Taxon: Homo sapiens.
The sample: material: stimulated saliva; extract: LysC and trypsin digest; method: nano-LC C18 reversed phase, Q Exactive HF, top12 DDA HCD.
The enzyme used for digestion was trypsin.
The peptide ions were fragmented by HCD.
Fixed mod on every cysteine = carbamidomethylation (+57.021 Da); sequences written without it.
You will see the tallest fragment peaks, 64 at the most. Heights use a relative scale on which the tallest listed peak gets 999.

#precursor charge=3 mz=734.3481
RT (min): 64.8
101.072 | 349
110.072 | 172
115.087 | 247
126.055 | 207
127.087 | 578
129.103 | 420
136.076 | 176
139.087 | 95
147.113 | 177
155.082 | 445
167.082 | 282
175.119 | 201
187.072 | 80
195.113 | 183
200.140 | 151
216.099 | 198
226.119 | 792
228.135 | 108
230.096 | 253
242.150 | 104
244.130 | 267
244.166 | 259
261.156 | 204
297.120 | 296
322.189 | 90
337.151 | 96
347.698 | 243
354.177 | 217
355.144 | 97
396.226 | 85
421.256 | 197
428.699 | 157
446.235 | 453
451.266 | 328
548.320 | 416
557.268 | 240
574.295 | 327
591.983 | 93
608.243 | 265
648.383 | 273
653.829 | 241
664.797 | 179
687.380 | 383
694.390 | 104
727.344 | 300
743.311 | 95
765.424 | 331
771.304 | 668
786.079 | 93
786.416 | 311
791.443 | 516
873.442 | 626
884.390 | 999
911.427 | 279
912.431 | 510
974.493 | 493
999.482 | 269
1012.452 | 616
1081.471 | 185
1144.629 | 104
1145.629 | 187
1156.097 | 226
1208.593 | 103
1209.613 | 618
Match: (-17.03)-QGQSSHYIQSQTGEIQGQNK - 99%
Mods: cyclisation to pyroglutamate on the N-terminus | Elemental formula: C91H141N29O35 | Precursor mass error: +3.6 ppm | Intensity explained: 43% | Protein match: Repetin (RPTN, Q6XPR3) | Residues the ladder does not order: Q1-Q3, S4-H6, S10-Q11, G13-E14
Explained peaks:
- 147.113: y1+
- 261.156: y2+
- 195.113: y3++
- 446.235: y4+
- 574.295: y5+
- 687.380: y6+
- 873.442: y8+
- 974.493: y9+
- 297.120: b3+
- 608.243: b6+
- 771.304: b7+
- 884.390: b8+
- 1012.452: b9+
- 664.797: b12++
- 129.103: y1-H2O+
- 244.130: y2-NH3+
- 557.268: y5-NH3+
- 1081.471: b10-H2O+
- 743.311: a7+
- 101.072: immonium Q
- 110.072: immonium H
- 136.076: immonium Y